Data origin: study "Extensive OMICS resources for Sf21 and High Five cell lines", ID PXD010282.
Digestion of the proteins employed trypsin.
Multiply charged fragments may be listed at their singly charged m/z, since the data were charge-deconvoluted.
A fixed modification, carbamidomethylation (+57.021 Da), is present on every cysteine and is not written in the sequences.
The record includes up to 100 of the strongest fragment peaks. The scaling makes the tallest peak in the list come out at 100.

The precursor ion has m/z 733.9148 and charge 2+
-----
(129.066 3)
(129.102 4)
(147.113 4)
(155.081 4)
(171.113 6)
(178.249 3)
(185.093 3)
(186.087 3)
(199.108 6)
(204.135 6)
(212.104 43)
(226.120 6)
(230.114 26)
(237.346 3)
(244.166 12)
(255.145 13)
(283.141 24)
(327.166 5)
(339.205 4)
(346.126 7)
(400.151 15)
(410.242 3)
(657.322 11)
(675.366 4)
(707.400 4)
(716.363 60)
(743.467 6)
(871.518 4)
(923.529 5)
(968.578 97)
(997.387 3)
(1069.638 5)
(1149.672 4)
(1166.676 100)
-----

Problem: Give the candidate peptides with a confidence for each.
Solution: GATAPTPQLATLTPK
How sure: secure, 99%

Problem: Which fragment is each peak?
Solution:
y11+	1166.676
y9+	968.578
b3-H2O+	212.104
b3+	230.114
b4-H2O+	283.141
y2+	244.166
int(PT)	199.108
y7+	743.467
int(PT-CO)	171.113
int(PQ)	226.120
y10+	1069.638
int(TPQ)	327.166
y8+	871.518
y1+	147.113
int(PQL)	339.205
y1-H2O+	129.102
int(PQLA)	410.242
b2+	129.066

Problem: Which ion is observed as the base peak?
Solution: That's y11+ at m/z 1166.676, in other words the last 11 residues (PTPQLATLTPK), charge 1+.